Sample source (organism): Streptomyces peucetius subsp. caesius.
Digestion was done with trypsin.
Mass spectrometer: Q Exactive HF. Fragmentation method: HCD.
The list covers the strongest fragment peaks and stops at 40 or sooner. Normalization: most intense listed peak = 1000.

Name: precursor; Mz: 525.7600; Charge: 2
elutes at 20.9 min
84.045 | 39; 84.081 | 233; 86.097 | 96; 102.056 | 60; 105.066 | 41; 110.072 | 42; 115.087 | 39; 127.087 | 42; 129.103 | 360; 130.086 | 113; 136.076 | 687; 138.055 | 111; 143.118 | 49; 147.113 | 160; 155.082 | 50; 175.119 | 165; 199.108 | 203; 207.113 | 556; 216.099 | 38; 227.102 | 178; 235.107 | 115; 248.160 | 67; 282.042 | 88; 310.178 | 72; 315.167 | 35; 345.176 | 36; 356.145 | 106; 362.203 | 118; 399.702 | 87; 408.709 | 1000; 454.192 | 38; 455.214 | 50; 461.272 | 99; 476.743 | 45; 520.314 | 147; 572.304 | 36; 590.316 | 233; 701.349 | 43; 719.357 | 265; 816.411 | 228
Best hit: YAPEEVNTK
Reliability: 0.99
Mods: none
Mass error: +2.4 ppm
Share of listed intensity explained: 83%
Bond coverage: 7 of 8
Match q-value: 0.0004
Source protein: DNA ligase (ligA, A0ABY6IFE1)
Species: Streptomyces peucetius
Observed mass: 1049.505 Da
What each peak is: 84.045 (E-H2O immonium), 84.081 (K-NH3 immonium), 102.056 (E immonium), 129.103 (y1-H2O), 130.086 (y1-NH3), 136.076 (Y immonium), 147.113 (y1), 199.108 (int PE-CO), 207.113 (a2), 216.099 (int NT), 227.102 (int PE), 235.107 (b2), 248.160 (y2), 315.167 (int VNT), 345.176 (y3-NH3), 356.145 (int PEE), 362.203 (y3), 399.702 (y7-H2O 2+), 408.709 (y7 2+), 455.214 (int PEEV), 461.272 (y4), 572.304 (y5-H2O), 590.316 (y5), 701.349 (y6-H2O), 719.357 (y6), 816.411 (y7)